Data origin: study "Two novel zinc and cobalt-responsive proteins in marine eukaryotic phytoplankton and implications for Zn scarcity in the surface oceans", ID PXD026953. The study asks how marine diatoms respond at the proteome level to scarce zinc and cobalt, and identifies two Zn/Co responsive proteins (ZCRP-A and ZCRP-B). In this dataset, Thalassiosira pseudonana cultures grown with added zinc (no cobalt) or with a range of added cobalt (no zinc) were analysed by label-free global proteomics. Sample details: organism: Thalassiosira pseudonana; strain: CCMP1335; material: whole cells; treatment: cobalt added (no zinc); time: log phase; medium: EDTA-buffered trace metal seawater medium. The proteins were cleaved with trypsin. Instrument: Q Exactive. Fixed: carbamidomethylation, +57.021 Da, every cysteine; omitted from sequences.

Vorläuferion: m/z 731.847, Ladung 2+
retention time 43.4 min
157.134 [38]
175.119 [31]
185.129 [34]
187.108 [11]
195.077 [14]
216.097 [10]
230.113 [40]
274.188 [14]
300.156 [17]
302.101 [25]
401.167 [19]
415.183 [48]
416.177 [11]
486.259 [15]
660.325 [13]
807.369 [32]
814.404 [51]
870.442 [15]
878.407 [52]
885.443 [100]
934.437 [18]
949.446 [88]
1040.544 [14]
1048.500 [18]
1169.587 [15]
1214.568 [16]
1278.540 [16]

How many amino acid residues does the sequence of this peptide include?
The peptide has 13 residues.

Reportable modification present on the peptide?
No, none.

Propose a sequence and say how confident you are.
LADDVASMQEEVR
Match confidence: 99%

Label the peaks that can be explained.
175.119  y1
274.188  y2
660.325  y5
878.407  y7
949.446  y8
1048.500  y9
185.129  b2
300.156  b3
415.183  b4
157.134  a2
302.101  ADD internal
401.167  ADDV internal

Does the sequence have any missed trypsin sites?
Zero.

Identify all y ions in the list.
y1, y2, y5, y7, y8 and y9.

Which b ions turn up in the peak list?
b2, b3 and b4.